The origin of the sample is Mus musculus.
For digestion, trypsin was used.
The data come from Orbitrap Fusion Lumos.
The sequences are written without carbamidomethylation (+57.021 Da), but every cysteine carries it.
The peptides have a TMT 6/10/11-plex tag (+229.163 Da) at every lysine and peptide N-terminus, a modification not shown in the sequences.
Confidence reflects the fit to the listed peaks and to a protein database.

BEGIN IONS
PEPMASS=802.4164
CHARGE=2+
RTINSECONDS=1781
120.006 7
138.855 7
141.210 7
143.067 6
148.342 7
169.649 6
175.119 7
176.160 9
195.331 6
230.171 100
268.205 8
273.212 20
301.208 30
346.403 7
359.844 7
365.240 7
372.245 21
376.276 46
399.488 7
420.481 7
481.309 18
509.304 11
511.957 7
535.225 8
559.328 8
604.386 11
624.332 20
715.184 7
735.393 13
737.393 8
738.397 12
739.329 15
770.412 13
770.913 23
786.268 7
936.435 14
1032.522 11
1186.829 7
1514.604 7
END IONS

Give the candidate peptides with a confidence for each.
AAHDNM[Oxidation]DIDK
Match probability: 0.99

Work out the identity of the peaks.
230.17 cleaved tag | 273.21 a(1) | 301.21 b(1) | 372.25 b(2) | 376.28 y(1) | 481.31 a(3) | 509.30 b(3) | 604.39 y(3) | 624.33 b(4) | 770.41 p-CH4SO^2+ | 770.91 p-CH4SO^2+ isotope | 936.44 b(7)-CH4SO

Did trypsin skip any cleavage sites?
It has none.

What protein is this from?
Charged multivesicular body protein 4b (Chmp4b, Q9D8B3), residues 118 to 127.

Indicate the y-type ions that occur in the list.
y1 and y3.

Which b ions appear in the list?
b1, b2, b3 and b4.